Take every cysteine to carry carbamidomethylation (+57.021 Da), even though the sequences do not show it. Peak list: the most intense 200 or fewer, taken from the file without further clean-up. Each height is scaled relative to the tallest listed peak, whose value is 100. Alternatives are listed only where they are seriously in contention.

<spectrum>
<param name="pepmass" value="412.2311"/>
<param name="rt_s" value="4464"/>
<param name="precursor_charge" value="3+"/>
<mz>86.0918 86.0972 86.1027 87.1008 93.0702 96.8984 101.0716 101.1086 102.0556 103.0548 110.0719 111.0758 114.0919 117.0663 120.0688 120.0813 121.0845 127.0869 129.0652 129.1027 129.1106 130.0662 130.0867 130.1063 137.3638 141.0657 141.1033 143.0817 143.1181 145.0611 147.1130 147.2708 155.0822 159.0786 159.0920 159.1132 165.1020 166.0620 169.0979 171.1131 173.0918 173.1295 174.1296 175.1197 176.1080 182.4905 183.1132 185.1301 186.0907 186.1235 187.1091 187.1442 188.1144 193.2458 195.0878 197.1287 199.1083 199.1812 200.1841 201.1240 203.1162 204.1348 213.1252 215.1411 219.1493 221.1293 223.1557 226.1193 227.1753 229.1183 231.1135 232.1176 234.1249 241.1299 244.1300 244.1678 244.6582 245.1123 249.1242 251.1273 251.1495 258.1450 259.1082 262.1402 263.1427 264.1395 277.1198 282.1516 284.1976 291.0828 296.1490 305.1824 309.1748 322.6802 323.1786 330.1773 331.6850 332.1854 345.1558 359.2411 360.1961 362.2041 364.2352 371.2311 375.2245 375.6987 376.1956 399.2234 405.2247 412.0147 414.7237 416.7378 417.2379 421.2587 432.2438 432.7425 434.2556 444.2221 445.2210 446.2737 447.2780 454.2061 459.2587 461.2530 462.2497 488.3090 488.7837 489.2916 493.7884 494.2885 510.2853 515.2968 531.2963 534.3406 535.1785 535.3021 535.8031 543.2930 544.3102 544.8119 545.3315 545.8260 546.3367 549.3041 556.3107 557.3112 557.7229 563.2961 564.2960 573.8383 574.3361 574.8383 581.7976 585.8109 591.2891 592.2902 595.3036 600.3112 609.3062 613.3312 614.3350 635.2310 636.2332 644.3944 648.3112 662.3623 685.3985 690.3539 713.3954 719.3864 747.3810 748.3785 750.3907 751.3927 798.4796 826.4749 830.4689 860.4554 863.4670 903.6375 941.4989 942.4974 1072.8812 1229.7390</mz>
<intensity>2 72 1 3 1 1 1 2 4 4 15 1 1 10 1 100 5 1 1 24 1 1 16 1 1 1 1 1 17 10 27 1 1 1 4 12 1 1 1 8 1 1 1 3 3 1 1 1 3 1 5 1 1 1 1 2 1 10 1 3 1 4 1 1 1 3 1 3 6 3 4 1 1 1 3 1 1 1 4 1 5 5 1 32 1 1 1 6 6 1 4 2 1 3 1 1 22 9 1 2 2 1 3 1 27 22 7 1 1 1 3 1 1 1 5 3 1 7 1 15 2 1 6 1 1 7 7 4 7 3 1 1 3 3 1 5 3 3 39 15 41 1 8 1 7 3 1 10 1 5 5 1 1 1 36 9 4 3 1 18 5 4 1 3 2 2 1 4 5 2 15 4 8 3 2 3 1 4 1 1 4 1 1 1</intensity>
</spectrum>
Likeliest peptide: FTRGEVGLLDK
Confidence: 0.99
Could also be: -
Molecular formula: C55H91N15O17 | Theoretical neutral mass: 1233.6717 Da | Share of listed intensity explained: 62% | Protein's organism: Mus musculus | Precursor neutral mass: 1233.671 Da | Order not fixed by the main ion series: none
Matched peaks:
147.1130  y1 +K
262.1402  y2 +D
375.2245  y3 +L
488.3090  y4 +L
244.6582  y4 2+
545.3315  y5 +G
644.3944  y6 +V
830.4689  y8 +GE
493.7884  y9 2+ +R
544.3102  y10 2+ +T
249.1242  b2 +FT
405.2247  b3 +R
203.1162  b3 2+
462.2497  b4 +G
591.2891  b5 +E
296.1490  b5 2+
690.3539  b6 +V
747.3810  b7 +G
129.1027  y1-H2O
130.0867  y1-NH3
244.1300  y2-H2O
245.1123  y2-NH3
535.3021  y10-H2O 2+
231.1135  b2-H2O
221.1293  a2
434.2556  a4
563.2961  a5
662.3623  a6
719.3864  a7
143.1181  int GL-CO
171.1131  int GL
199.1812  int LL-CO
201.1240  int EV-CO
227.1753  int LL
229.1183  int EV
284.1976  int GLL
399.2234  int EVGL
444.2221  int TRGE
86.0972  Imm-L/I
101.1086  Imm-K
102.0556  Imm-E
120.0813  Imm-F
87.1008  Imm-L/I isotope
121.0845  Imm-F isotope
200.1841  int LL-CO isotope
232.1176  b2-H2O isotope
263.1427  y2 isotope
445.2210  int TRGE isotope
494.2885  y9 2+ isotope
535.8031  y10-H2O 2+ isotope
544.8119  y10 2+ isotope
546.3367  y5 isotope
564.2960  a5 isotope
592.2902  b5 isotope
748.3785  b7 isotope

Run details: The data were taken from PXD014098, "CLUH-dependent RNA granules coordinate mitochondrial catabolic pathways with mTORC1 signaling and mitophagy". The sample derives from Mus musculus. The study asks how the mRNA-binding protein CLUH organises mitochondrial metabolism in liver cells in response to nutrients. Label-free proteomics compared primary hepatocytes from liver-specific Cluh knockout mice and wild-type littermates, under basal glucose-rich medium and after 2 h of HBSS starvation. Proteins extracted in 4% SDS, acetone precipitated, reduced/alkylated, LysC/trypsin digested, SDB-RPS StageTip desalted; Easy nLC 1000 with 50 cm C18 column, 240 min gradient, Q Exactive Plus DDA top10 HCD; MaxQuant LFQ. Recorded for this sample: material: primary hepatocytes; genotype: liver-specific Cluh knockout. Digestion of the proteins employed trypsin. Fragmentation was carried out by HCD.